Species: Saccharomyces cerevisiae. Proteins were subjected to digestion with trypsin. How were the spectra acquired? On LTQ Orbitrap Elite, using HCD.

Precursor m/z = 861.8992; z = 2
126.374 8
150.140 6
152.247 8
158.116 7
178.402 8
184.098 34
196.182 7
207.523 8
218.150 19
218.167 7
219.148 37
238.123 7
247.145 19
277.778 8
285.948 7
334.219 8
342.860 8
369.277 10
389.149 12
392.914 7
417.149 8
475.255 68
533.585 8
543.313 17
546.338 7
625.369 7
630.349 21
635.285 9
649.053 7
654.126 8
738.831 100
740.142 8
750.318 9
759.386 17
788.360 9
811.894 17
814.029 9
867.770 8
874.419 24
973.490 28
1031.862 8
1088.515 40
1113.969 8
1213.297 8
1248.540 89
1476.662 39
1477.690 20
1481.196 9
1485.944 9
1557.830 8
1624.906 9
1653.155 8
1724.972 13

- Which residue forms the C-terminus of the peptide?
  Lysine, i.e. K.

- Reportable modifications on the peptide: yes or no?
  Yes (succinylation on K3 and carbamidomethylation on C4).

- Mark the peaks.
  m/z 218.15: y2
m/z 219.15: a2
m/z 247.15: b2
m/z 389.15: int K[Succinyl]C[Carbamidomethyl]
m/z 475.26: b3
m/z 543.31: y5
m/z 630.35: y6
m/z 635.29: b4
m/z 738.83: y12²⁺
m/z 750.32: b5
m/z 759.39: y7
m/z 788.36: y13²⁺
m/z 874.42: y8
m/z 973.49: y9
m/z 1088.52: y10
m/z 1248.54: y11
m/z 1476.66: y12

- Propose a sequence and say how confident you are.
  1) FVK[Succinyl]C[Carbamidomethyl]DVDESPDIAK	99%

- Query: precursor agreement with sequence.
  The m/z should be 861.8982 in theory, so the error is +1.2 ppm.

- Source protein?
  Thioredoxin-3, mitochondrial (TRX3, P25372), residues 77 to 90.